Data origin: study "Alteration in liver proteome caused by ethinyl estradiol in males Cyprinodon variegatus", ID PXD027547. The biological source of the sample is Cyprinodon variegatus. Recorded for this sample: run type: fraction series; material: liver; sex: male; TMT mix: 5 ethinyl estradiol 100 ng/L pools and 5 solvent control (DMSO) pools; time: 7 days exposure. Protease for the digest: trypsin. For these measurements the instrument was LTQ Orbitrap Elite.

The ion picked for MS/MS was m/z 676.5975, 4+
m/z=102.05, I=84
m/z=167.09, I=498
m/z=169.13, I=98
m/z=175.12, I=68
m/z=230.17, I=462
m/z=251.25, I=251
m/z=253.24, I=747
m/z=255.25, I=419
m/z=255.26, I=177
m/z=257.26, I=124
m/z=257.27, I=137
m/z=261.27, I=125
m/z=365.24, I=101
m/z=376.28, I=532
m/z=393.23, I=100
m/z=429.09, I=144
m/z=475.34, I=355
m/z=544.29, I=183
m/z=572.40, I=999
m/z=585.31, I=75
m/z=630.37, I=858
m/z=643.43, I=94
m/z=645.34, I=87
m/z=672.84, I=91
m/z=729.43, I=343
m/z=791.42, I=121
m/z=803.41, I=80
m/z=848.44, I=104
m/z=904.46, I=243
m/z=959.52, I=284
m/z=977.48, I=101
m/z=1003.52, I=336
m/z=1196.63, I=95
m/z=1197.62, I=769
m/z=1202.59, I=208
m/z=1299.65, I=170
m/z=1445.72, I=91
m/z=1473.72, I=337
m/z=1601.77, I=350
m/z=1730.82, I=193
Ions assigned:
- 102.05: imm E
- 230.17: tag ion
- 376.28: y1
- 475.34: y2
- 544.29: b4
- 572.40: y3
- 643.43: y4
- 645.34: b5
- 672.84: b11²⁺
- 803.41: b7
- 904.46: b8
- 1003.52: b9
- 1445.72: a12
- 1473.72: b12
- 1601.77: b13
- 1730.82: b14
Peptide call: [+229.1629]-GAGETTGTVH[+57.0215]FEQENESAPVK[+229.1629], fair, 75%
Measured neutral mass: 2702.361 Da